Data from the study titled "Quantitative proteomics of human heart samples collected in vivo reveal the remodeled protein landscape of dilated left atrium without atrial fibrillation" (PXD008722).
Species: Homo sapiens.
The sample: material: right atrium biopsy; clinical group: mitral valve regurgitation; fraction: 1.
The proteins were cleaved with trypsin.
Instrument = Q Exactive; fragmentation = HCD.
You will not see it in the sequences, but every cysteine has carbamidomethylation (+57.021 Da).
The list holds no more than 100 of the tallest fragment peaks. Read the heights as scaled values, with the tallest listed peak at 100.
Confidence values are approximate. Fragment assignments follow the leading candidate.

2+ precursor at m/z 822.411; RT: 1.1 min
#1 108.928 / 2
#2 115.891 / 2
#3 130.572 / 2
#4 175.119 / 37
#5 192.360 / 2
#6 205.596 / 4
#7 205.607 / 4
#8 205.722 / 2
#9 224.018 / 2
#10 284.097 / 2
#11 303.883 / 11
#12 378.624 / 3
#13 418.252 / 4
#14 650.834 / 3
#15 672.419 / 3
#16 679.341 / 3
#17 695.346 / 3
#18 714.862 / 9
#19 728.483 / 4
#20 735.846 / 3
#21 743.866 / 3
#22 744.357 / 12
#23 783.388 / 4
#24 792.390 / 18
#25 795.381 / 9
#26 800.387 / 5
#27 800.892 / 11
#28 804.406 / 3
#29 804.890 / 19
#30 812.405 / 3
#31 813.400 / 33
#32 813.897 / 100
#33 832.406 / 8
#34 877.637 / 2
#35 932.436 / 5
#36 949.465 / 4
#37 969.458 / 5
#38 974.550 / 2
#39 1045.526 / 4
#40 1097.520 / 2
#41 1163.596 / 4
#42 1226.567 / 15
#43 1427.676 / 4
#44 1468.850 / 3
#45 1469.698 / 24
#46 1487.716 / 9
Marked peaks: 175.119 = y1 +R, 418.252 = y3 +SR, 812.405 = y6 +HQE, 949.465 = y7 +H, 1163.596 = y9 +TL, 650.834 = y10^2 +H, 679.341 = y11^2 +G, 714.862 = y12^2 +A, 695.346 = b7, 832.406 = b8 +H, 969.458 = b9 +H, 1097.520 = b10 +Q, 1226.567 = b11 +E, 1469.698 = b13 +SR, 795.381 = y6-NH3, 932.436 = y7-NH3, 1045.526 = y8-NH3, 804.406 = a8, 813.400 = prec-H2O^2, 813.897 = prec-NH3^2
Potential peptides:
- SQAGHTLHHQESRR - 0.99
Molecular formula: C66H106N28O22 | Monoisotopic mass: 1642.8036 Da | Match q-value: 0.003 | Taxon: Homo sapiens | Residues whose order the peaks leave open: S1-Q2, T6-L7, S12-R13